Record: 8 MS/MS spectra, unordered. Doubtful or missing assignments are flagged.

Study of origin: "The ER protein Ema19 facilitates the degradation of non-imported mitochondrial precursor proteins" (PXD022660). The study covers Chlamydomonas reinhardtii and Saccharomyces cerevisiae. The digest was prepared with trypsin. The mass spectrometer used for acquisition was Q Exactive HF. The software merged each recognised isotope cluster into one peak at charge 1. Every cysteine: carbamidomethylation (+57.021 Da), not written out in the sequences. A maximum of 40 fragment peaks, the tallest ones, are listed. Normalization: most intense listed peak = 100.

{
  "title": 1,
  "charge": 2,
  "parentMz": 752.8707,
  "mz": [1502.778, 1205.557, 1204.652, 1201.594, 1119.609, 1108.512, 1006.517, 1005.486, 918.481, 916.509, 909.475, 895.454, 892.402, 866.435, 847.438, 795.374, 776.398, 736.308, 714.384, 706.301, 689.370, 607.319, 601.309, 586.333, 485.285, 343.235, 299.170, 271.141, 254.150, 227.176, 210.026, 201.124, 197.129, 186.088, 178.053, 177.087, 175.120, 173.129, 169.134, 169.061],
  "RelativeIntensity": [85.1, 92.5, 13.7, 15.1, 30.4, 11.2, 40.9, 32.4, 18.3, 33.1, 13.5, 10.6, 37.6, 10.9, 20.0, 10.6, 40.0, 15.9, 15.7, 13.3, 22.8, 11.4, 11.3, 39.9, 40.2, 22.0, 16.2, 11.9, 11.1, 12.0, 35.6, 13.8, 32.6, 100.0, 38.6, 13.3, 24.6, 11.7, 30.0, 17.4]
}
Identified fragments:
a2 173.129
y1 175.120
b2 201.124
b10 1201.594
Top candidate: LSRAETEEERER
Probability correct: 25%
Competing matches: (+43.01)-IVKDNNVYDPER - 10%; something else - 65%
Observed mass: 1503.727 Da

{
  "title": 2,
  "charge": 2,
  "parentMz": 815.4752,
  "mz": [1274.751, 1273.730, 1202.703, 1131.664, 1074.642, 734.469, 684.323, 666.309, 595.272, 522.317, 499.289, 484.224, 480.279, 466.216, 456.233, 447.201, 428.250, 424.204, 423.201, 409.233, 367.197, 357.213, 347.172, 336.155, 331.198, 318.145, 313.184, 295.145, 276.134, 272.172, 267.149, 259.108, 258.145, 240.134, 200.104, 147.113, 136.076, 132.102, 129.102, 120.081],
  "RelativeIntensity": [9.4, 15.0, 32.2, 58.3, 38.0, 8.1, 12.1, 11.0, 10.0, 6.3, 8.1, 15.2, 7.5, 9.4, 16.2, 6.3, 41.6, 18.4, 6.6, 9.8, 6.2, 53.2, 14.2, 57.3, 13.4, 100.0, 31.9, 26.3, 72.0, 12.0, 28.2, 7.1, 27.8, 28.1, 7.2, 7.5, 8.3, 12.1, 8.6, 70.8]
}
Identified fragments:
int(AAG) 200.104
b2-H2O 240.134
b2 258.145
y2 272.172
b3 357.213
y3 409.233
b4 428.250
b5 499.289
y4 522.317
y6 734.469
y10 1074.642
y11 1131.664
y12 1202.703
y13 1273.730
Top candidate: (+43.01)-TIVAAGPGSVLVIHPR
Probability correct: 85%
Competing matches: something else - 15%
Chemical formula: C73H124N22O20; Cleavages seen: 9 of 15; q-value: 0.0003; Observed mass: 1628.936 Da

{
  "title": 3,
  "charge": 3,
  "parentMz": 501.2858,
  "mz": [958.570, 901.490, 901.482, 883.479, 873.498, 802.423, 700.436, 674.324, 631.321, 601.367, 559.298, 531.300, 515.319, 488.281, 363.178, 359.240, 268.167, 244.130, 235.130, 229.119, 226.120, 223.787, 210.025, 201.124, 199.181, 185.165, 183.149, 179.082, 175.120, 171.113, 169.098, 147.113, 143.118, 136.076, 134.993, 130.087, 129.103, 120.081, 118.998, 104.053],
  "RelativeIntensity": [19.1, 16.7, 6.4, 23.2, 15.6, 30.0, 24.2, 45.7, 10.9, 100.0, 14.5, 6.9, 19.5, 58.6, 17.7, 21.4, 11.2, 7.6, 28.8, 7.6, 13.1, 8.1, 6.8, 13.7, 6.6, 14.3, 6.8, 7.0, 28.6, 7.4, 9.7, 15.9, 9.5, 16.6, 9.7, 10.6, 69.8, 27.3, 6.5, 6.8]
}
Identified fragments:
imm. Y 136.076
y1 175.120
a1 179.082
int(DK) 244.130
y3 359.240
b2 363.178
y4 488.281
b4 559.298
y5 601.367
b5 674.324
y6 700.436
b6 802.423
a7 873.498
b7-H2O 883.479
b7 901.490
Top candidate: (+43.01)-YRPVDKVIEALR
Probability correct: 90%
Chemical formula: C67H112N20O19; Cleavages seen: 8 of 11; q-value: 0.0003; Observed mass: 1500.836 Da

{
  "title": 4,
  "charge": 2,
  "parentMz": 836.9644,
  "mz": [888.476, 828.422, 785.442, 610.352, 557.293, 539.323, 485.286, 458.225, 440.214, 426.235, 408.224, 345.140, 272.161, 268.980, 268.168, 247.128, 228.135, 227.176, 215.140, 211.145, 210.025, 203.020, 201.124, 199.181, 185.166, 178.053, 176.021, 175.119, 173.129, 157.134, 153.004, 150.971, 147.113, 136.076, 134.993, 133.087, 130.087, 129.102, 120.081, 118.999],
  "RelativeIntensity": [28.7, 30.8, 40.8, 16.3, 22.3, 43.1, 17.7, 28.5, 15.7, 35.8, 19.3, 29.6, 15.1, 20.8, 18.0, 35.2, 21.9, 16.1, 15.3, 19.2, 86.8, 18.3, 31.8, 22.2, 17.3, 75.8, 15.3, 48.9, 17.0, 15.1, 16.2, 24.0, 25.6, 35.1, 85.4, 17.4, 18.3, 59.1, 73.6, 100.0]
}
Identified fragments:
imm. F 120.081
y2 247.128
int(PGL) 268.168
int(LSA) 272.161
b4 345.140
int(PGLSA) 426.235
b5-H2O 440.214
b5 458.225
b6 557.293
y8 785.442
b9 888.476
Top candidate: SAADIVFLAPGLSAIID
Probability correct: 75%
Competing matches: something else - 25%
Observed mass: 1671.914 Da

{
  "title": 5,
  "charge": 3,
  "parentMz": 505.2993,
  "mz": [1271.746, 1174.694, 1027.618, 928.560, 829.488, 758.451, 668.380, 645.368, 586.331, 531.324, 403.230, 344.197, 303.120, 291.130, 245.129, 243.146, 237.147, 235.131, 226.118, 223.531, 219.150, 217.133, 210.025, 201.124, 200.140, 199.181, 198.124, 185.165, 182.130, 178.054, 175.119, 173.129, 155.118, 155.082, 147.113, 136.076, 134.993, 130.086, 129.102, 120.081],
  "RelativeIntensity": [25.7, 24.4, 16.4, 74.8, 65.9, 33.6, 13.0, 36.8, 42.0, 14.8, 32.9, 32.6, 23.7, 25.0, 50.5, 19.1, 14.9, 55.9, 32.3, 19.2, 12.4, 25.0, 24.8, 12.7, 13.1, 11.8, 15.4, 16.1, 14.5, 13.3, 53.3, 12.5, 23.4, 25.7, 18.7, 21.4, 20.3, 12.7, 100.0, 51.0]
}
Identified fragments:
imm. F 120.081
y1 175.119
int(PF-CO) 217.133
b2-NH3 226.118
b4-H2O 2+ 235.131
b2 243.146
int(PF) 245.129
int(PFV) 344.197
y3 403.230
y4 531.324
b5 586.331
y5 645.368
b6-NH3 668.380
y6 758.451
y7 829.488
y8 928.560
y9 1027.618
y10 1174.694
y11 1271.746
Top candidate: (+43.01)-KAPFVVALNKIDR
Probability correct: 75%
Competing matches: something else - 25%
Observed mass: 1512.876 Da

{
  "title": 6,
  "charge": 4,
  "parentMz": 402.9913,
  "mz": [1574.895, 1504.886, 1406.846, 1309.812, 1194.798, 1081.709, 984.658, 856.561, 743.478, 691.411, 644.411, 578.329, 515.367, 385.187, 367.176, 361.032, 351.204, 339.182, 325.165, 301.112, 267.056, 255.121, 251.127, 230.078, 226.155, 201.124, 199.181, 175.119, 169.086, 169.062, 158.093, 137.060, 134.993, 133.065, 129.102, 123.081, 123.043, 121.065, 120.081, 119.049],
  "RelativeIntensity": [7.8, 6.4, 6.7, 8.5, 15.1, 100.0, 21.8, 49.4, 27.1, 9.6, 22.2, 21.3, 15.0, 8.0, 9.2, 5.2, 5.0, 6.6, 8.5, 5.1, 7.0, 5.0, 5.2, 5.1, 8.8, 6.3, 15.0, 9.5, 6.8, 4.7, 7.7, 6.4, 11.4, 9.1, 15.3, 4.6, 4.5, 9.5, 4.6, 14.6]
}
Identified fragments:
a2 158.093
b2-NH3 169.062
y1 175.119
int(PK) 226.155
int(ND) 230.078
int(AND) 301.112
y4 515.367
y5 644.411
y6 743.478
y7 856.561
y8 984.658
y9 1081.709
y10 1194.798
y11 1309.812
y12-NH3 1406.846
Top candidate: NANDLPKLVEGLK(+42.05)R
Probability correct: 85%
Competing matches: something else - 15%
Chemical formula: C71H125N21O21; Cleavages seen: 9 of 13; Observed mass: 1607.936 Da

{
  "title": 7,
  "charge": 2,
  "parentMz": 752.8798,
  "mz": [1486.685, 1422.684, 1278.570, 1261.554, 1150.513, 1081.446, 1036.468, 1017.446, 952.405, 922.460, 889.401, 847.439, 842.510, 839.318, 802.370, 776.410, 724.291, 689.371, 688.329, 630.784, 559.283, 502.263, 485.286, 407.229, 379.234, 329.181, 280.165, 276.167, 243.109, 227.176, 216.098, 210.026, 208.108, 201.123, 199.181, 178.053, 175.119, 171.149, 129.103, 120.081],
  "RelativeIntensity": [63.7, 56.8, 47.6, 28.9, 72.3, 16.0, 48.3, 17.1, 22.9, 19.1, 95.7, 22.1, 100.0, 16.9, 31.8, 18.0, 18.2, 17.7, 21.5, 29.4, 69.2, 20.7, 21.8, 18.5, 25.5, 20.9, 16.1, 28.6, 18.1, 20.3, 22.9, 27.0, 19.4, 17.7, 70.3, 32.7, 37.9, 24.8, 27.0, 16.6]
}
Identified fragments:
imm. F 120.081
y1 175.119
a2 199.181
b2 227.176
int(QN) 243.109
y2 276.167
y4 502.263
y5 559.283
y11-H2O 2+ 630.784
y6 688.329
y7 802.370
y8 889.401
y9 1036.468
y10 1150.513
y11-NH3 1261.554
y11 1278.570
Top candidate: LIQNFSNEGPETR
Probability correct: 90%
Chemical formula: C64H101N19O23; Cleavages seen: 10 of 12; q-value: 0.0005; Observed mass: 1503.745 Da

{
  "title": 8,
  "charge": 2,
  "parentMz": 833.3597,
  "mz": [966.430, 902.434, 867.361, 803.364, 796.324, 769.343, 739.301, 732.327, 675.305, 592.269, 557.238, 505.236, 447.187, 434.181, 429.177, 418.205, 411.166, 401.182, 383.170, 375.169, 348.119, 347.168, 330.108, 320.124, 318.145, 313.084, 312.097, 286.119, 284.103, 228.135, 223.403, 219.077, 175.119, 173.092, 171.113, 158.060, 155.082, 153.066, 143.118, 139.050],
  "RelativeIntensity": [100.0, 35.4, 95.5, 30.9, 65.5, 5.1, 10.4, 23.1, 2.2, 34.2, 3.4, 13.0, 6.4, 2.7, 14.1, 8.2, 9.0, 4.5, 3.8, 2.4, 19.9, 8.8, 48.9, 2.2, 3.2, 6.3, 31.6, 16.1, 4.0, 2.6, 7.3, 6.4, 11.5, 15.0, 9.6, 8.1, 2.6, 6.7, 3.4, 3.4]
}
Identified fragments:
y7-H2O 2+ 401.182
y5 675.305
y6 732.327
y8 966.430
Top candidate: FYSDWFSGFSM(+15.99)FK via the M+1 peak
Probability correct: 25%
Competing matches: something else - 75%
Observed mass: 1664.705 Da (M+1 peak)